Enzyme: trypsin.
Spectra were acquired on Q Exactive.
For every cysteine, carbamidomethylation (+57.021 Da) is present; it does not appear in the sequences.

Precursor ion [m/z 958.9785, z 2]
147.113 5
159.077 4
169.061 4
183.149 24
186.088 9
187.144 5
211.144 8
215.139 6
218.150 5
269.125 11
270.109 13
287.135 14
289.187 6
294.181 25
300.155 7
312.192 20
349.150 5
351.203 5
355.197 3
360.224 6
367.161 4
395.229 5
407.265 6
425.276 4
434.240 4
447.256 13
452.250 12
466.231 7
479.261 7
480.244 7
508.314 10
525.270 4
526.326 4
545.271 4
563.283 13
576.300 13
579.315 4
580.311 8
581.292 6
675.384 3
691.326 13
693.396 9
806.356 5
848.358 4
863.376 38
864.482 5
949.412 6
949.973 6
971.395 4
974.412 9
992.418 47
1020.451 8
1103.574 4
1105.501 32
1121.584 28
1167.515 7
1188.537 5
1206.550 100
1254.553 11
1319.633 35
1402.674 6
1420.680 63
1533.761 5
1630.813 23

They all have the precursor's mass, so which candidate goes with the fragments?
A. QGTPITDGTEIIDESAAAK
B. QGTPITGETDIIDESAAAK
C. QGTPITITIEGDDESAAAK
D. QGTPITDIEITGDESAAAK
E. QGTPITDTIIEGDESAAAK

Candidate C, QGTPITITIEGDDESAAAK.

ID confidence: firm
Labelled peaks:
* 147.11 = y1
* 218.15 = y2
* 289.19 = y3
* 360.22 = y4
* 447.26 = y5
* 576.30 = y6
* 691.33 = y7
* 806.36 = y8
* 863.38 = y9
* 992.42 = y10
* 1105.50 = y11
* 1206.55 = y12
* 1319.63 = y13
* 1420.68 = y14
* 1533.76 = y15
* 1630.81 = y16
* 186.09 = b2
* 287.14 = b3
* 974.41 = y10-H2O
* 1188.54 = y12-H2O
* 1402.67 = y14-H2O
* 169.06 = b2-NH3
* 269.13 = b3-H2O
* 270.11 = b3-NH3
* 367.16 = b4-NH3
* 479.26 = b5-H2O
* 480.24 = b5-NH3
* 580.31 = b6-H2O
* 581.29 = b6-NH3
* 693.40 = b7-H2O
* 949.97 = p-H2O(2+)
* 159.08 = internal GT
* 183.15 = internal PI-CO
* 187.14 = internal IT-CO
* 211.14 = internal PI
* 215.14 = internal IT
* 294.18 = internal TPI-H2O
* 300.16 = internal IEG
* 312.19 = internal TPI
* 425.28 = internal PITI
* 526.33 = internal PITIT